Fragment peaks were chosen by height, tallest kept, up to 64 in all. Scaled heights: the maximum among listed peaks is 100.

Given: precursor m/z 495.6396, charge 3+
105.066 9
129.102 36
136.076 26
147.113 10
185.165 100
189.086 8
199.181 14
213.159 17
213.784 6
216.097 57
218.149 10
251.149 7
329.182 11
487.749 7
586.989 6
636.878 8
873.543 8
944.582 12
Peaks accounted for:
* 147.113 = y1 +K
* 218.149 = y2 +A
* 873.543 = y8
* 944.582 = y9 +A
* 636.878 = y12^2 +SQI
* 213.159 = b2 +VI
* 129.102 = y1-18
* 185.165 = a2
* 216.097 = int. SQ
* 329.182 = int. ISQ
Shortlist:
#1 VISQIALDKSLVAK | 90%
PTMs: none; Chemical formula: C67H121N17O20; Cleavages seen: 5 of 13; From protein: Putative electron transfer flavoprotein, subunit alpha (etfA, A0A060HFD4); Residues: 88-101; Species: Nitrososphaera viennensis; Observed mass: 1483.897 Da

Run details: Sample species: Nitrososphaera viennensis EN76. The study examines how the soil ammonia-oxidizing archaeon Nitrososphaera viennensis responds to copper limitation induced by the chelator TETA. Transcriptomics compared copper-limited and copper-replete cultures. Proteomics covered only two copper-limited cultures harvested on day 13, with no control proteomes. The sample: strain: EN76; material: cells; treatment: copper limitation (TETA chelator); time: 13 days; extract: TRIzol protein extract. Proteins were digested with trypsin. The instrument was Q Exactive Plus. Fragment peaks have been charge-reduced to 1+ wherever their charge could be determined.